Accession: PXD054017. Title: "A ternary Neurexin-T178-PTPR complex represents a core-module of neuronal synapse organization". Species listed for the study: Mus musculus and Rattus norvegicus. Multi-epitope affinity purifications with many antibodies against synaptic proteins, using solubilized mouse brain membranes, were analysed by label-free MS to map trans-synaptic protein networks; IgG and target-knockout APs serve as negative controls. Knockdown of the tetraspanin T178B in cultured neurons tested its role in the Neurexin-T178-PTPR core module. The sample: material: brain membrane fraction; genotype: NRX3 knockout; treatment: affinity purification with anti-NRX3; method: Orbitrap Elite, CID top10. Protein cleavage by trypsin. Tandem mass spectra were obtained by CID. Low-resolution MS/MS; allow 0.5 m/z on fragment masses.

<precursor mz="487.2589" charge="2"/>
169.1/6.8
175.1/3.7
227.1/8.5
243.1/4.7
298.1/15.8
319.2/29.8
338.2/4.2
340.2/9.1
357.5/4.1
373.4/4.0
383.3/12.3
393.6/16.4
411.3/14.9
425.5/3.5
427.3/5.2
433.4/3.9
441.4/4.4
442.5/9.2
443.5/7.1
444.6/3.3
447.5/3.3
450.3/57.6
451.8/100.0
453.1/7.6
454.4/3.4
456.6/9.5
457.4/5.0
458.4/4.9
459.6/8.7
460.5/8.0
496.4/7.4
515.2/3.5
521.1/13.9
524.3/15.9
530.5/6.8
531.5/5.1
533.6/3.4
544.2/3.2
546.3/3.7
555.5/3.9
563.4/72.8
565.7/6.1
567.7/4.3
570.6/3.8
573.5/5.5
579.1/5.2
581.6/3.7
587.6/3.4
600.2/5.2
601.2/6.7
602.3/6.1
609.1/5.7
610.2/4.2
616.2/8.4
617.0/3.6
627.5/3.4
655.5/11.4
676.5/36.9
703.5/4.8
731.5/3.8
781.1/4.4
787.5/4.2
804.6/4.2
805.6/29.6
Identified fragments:
175.1  y1 +R
319.2  y3 +GS
450.3  y4 +M
563.4  y5 +L
676.5  y6 +I
805.6  y7 +E
451.8  y8++ +P
298.1  b3 +APE
411.3  b4 +I
524.3  b5 +L
655.5  b6 +M
546.3  y5-NH3
787.5  y7-H2O
383.3  a4
496.4  a5
Assignment: APEILMGSR (prob. 99%)
Molecular formula: C41H72N12O13S; Calculated monoisotopic mass: 972.5063 Da; Precursor error: -3.1 ppm; Matched intensity: 60%; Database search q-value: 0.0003; Order not shown by the fragments: G7-S8